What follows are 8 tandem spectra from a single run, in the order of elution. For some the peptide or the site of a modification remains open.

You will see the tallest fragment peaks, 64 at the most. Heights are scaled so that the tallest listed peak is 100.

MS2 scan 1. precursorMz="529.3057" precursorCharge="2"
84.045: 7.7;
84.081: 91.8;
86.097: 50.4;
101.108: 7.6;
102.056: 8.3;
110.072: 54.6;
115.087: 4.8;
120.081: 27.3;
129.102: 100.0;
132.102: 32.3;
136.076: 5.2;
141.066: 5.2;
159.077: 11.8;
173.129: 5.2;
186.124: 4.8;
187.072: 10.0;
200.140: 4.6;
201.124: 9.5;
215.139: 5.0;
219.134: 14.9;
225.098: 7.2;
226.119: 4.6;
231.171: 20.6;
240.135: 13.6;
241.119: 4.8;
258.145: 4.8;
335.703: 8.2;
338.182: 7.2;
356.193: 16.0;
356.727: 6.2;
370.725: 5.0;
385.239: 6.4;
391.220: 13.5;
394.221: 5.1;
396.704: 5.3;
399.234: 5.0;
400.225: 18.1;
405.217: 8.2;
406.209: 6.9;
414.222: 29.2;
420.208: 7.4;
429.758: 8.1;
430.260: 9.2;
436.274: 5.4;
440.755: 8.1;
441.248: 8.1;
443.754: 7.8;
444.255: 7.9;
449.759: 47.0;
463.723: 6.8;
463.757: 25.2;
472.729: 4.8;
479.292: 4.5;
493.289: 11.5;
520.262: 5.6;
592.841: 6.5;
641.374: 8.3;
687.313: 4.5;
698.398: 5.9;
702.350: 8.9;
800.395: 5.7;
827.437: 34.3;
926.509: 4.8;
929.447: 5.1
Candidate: GEKRNLEVL
Assignment confidence: good
Other possibilities: nothing close
Identified fragments: 84.081 [immonium K-NH3] | 86.097 [immonium L/I] | 827.437 [b7] | 132.102 [y1] | 414.222 [b7++] | 463.757 [b8++] | 231.171 [y2] | 159.077 [a2] | 187.072 [b2] | 102.056 [immonium E] | 405.217 [b7-H2O++] | 84.045 [immonium E-H2O] | 101.108 [immonium K] | 698.398 [b6] | 436.274 [y7++] | 926.509 [b8]
Likely interfering peptide: KEIEAMHSL, charge 2, m/z 529.27; its peaks: 219.134 [y2] | 258.145 [b2] | 356.193 [y3] | 687.313 [y6] | 702.350 [b6] | 800.395 [y7] | 929.447 [y8]

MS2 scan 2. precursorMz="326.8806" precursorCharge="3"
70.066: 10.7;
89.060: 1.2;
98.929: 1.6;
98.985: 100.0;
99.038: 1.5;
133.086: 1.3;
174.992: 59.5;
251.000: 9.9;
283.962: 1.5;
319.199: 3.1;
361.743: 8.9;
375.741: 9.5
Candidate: RLGPRGLPL
Assignment confidence: good
Other possibilities: nothing close
Identified fragments: 70.066 [immonium P] | 375.741 [b7++] | 319.199 [b6++]

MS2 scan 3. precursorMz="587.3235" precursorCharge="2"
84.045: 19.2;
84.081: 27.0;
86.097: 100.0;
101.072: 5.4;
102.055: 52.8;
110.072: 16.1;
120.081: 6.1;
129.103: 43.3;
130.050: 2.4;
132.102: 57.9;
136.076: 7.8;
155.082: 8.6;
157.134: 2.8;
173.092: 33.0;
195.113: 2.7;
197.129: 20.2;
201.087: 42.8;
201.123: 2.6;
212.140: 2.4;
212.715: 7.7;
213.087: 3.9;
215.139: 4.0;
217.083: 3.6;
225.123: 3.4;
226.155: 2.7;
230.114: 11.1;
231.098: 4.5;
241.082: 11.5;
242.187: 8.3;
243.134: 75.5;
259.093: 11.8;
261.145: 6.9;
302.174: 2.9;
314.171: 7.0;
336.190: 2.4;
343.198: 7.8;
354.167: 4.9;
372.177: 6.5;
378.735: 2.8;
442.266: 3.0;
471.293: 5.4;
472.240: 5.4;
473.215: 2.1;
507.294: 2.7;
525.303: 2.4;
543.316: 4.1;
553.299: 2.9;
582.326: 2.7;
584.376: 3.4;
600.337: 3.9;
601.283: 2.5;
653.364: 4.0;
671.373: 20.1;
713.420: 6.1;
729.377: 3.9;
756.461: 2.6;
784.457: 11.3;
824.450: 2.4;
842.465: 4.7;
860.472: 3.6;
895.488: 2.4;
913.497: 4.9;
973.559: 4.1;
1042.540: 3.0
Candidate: AELKTQIEEL
Assignment confidence: firm
Other possibilities: nothing close
Identified fragments: 86.097 [immonium L/I] | 243.134 [y2-H2O] | 132.102 [y1] | 102.055 [immonium E] | 201.087 [b2] | 173.092 [a2] | 84.081 [immonium K-NH3] | 671.373 [b6] | 84.045 [immonium E-H2O] | 259.093 [internal EE] | 241.082 [internal EE-H2O] | 784.457 [b7] | 230.114 [internal TQ] | 242.187 [internal LK] | 343.198 [internal TQI] | 314.171 [b3] | 261.145 [y2] | 372.177 [y3-H2O] | 471.293 [internal LKTQ] | 472.240 [internal TQIE] | 101.072 [immonium Q] | 913.497 [b8] | 842.465 [y7-H2O] | 231.098 [internal EE-CO] | 973.559 [y8] | 543.316 [b5] | 653.364 [b6-H2O] | 860.472 [y7] | 442.266 [b4] | 1042.540 [b9] | 756.461 [a7] | 336.190 [b6++] | 895.488 [b8-H2O] | 525.303 [b5-H2O]

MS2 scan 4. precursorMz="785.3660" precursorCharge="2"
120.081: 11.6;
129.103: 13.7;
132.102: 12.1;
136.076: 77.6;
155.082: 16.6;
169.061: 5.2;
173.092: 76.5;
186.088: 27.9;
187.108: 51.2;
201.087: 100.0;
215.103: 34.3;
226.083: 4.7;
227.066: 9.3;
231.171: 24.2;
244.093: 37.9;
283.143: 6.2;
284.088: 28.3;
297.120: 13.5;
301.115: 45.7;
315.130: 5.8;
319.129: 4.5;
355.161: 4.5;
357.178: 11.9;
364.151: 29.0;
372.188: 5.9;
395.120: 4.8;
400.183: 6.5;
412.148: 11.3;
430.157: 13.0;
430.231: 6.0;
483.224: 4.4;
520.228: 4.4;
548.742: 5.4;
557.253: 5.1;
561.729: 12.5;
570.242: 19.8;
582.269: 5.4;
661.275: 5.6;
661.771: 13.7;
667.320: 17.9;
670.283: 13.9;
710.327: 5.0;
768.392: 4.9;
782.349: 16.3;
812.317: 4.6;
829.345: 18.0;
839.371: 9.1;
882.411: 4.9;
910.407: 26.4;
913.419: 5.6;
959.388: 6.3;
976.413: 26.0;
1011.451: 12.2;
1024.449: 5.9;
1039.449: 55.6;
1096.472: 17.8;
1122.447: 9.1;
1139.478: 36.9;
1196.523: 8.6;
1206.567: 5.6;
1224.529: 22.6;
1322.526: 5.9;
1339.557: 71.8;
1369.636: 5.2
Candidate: AEYFRDQEGQDVL
Assignment confidence: firm
Other possibilities: nothing close
Identified fragments: 201.087 [b2] | 136.076 [immonium Y] | 173.092 [a2] | 1339.557 [b11] | 1039.449 [b8] | 187.108 [internal DV-CO] | 301.115 [internal GQD] | 244.093 [internal DQ] | 215.103 [internal DV] | 364.151 [b3] | 186.088 [internal GQ] | 910.407 [b7] | 231.171 [y2] | 1224.529 [b10] | 667.320 [b5] | 1096.472 [b9] | 782.349 [b6] | 670.283 [b11++] | 661.771 [b11-NH3++] | 297.120 [internal QEG-H2O] | 430.157 [internal DQEG] | 1011.451 [a8] | 132.102 [y1] | 120.081 [immonium F] | 400.183 [internal GQDV] | 1322.526 [b11-NH3] | 315.130 [internal QEG] | 661.275 [b11-H2O++] | 1206.567 [y10] | 582.269 [internal YFRD] | 548.742 [b9++] | 1369.636 [y11] | 882.411 [a7] | 520.228 [b8++]

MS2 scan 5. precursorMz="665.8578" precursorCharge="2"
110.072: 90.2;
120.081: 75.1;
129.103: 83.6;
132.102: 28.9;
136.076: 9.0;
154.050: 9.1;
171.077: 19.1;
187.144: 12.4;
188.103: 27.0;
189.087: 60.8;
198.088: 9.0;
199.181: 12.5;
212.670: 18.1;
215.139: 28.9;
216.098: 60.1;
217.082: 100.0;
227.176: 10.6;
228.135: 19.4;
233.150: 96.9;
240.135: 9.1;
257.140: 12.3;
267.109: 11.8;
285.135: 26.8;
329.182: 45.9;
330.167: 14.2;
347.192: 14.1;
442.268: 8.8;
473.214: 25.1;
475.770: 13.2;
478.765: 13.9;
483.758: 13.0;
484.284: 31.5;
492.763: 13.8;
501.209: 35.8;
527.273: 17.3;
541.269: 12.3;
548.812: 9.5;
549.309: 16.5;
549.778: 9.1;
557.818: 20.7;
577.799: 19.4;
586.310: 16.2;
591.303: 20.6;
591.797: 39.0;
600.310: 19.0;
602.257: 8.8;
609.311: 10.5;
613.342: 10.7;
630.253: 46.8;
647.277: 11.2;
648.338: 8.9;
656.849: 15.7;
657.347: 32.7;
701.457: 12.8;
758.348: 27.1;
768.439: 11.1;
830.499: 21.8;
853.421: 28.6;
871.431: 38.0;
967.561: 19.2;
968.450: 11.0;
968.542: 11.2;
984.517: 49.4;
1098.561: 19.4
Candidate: SEFHEKLLNTL
Assignment confidence: firm
Other possibilities: nothing close
Identified fragments: 217.082 [b2] | 233.150 [y2] | 110.072 [immonium H] | 120.081 [immonium F] | 189.087 [a2] | 216.098 [internal NT] | 984.517 [b8] | 630.253 [b5] | 329.182 [y3-H2O] | 591.797 [b10-NH3++] | 871.431 [b7] | 501.209 [b4] | 657.347 [precursor-NH3++] | 484.284 [y8++] | 132.102 [y1] | 215.139 [y2-H2O] | 853.421 [b7-H2O] | 758.348 [b6] | 188.103 [internal NT-CO] | 285.135 [internal FH] | 473.214 [a4] | 830.499 [y7] | 557.818 [y9++] | 591.303 [b10-H2O++] | 1098.561 [b9] | 228.135 [internal LN] | 967.561 [y8] | 600.310 [b10++] | 549.309 [y9-NH3++] | 656.849 [precursor-H2O++] | 330.167 [y3-NH3] | 347.192 [y3] | 492.763 [b8++] | 475.770 [y8-NH3++] | 483.758 [b8-H2O++] | 701.457 [y6] | 199.181 [internal LL-CO] | 257.140 [internal FH-CO] | 541.269 [b9-NH3++] | 267.109 [internal HE] | 227.176 [internal LL] | 548.812 [y9-H2O++] | 549.778 [b9++] | 198.088 [internal NT-H2O] | 602.257 [a5] | 442.268 [y4-H2O]

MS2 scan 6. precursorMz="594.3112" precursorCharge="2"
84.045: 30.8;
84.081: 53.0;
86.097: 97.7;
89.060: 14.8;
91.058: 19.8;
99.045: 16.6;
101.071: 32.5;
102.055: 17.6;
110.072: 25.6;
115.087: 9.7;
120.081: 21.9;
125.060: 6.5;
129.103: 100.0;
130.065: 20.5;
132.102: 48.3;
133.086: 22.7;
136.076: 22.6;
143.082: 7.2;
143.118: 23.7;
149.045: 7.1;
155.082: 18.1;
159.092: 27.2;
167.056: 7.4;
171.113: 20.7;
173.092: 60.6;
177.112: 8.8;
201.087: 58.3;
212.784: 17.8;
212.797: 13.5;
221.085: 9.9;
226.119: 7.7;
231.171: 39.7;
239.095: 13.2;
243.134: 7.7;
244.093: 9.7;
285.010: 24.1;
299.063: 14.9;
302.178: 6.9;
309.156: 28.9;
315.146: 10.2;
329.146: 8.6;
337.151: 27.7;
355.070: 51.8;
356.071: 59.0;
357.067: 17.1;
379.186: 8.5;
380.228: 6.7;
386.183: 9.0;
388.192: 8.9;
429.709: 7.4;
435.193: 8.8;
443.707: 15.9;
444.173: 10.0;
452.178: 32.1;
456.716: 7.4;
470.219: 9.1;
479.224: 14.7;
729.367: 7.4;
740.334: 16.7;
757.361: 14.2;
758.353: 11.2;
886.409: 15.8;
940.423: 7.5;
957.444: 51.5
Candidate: AEQDKWQAVL
Assignment confidence: firm
Other possibilities: nothing close
Identified fragments: 86.097 [immonium L/I] | 173.092 [a2] | 201.087 [b2] | 84.081 [immonium K-NH3] | 957.444 [b8] | 132.102 [y1] | 231.171 [y2] | 101.071 [immonium Q] | 84.045 [immonium E-H2O] | 159.092 [immonium W] | 102.055 [immonium E] | 740.334 [b6-H2O] | 443.707 [b7++] | 886.409 [b7] | 479.224 [b8++] | 758.353 [b6] | 444.173 [b4] | 470.219 [b8-H2O++] | 386.183 [internal WQA] | 435.193 [b7-NH3++] | 329.146 [b3] | 940.423 [b8-NH3]

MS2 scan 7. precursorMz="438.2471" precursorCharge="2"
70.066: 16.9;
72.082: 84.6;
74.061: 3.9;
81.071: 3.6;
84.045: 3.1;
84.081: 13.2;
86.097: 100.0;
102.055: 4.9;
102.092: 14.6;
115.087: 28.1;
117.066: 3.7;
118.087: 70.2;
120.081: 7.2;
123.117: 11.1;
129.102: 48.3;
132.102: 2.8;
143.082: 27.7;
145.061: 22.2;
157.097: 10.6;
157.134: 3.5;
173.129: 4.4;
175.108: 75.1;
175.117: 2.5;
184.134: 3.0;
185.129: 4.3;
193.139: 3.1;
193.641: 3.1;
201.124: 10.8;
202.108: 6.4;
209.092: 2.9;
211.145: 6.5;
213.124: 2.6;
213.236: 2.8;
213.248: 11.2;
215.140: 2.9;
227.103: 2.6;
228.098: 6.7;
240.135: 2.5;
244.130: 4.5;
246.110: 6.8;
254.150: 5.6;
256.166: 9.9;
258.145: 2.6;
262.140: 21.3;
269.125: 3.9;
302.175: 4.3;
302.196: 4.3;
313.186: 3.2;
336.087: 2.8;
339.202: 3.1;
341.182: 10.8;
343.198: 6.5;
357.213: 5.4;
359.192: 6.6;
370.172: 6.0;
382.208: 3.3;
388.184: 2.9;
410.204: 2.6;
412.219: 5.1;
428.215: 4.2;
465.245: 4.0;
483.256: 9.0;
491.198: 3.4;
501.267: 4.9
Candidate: AALSGTLSGV
Assignment confidence: firm
Other possibilities: nothing close
Identified fragments: 86.097 [immonium L/I] | 72.082 [immonium V] | 175.108 [y2] | 118.087 [y1] | 115.087 [a2] | 143.082 [b2] | 145.061 [internal SG] | 262.140 [y3] | 201.124 [internal LS] | 157.097 [y2-H2O] | 256.166 [b3] | 483.256 [b6-H2O] | 246.110 [internal SGT] | 228.098 [internal SGT-H2O] | 359.192 [internal LSGT] | 343.198 [b4] | 357.213 [y4-H2O] | 501.267 [b6] | 244.130 [y3-H2O] | 173.129 [internal LS-CO] | 185.129 [internal AL] | 74.061 [immonium T] | 117.066 [internal SG-CO] | 157.134 [internal AL-CO] | 382.208 [b5-H2O] | 215.140 [internal TL] | 258.145 [internal LSG] | 240.135 [internal LSG-H2O]

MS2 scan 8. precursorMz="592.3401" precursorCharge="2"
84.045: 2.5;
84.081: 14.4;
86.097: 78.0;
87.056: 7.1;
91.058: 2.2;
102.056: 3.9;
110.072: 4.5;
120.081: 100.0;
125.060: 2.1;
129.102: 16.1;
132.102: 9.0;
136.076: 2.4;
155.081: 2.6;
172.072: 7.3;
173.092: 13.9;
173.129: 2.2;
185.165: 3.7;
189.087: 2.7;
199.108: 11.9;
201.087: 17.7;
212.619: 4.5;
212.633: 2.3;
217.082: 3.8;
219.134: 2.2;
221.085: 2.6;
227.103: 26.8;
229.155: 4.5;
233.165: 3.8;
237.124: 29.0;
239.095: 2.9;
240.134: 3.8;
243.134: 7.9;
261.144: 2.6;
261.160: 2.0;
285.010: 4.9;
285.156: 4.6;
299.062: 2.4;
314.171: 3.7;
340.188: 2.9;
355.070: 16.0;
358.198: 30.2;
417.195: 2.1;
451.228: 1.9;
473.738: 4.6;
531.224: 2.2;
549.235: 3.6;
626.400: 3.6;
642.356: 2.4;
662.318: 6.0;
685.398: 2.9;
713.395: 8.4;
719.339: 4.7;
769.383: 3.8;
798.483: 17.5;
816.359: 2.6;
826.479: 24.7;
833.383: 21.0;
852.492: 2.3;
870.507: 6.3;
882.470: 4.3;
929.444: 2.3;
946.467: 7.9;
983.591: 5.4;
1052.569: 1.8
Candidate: AELATRALPEL
Assignment confidence: tentative
Other possibilities: AELATRAIPEL (tentative)
I/L variants: identical fragment masses.
Identified fragments, taking the likeliest candidate: 86.097 [immonium L/I] | 358.198 [y3] | 826.479 [b8] | 201.087 [b2] | 798.483 [a8] | 173.092 [a2] | 132.102 [y1] | 713.395 [b7] | 243.134 [y2-H2O] | 870.507 [y8] | 983.591 [y9] | 102.056 [immonium E] | 314.171 [b3] | 685.398 [a7] | 340.188 [y3-H2O] | 261.144 [y2] | 84.045 [immonium E-H2O] | 642.356 [b6] | 852.492 [y8-H2O] | 1052.569 [b10]

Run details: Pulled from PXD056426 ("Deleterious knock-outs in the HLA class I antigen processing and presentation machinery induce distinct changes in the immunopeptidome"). Biological source: Homo sapiens. Sample details: strain: HAP1; material: cultured cells; extract: HLA class I immunopeptides (W6/32 immunoprecipitation). Sample preparation did not include digestion with a protease. Fragment spectra were generated by HCD and measured on Q Exactive HF.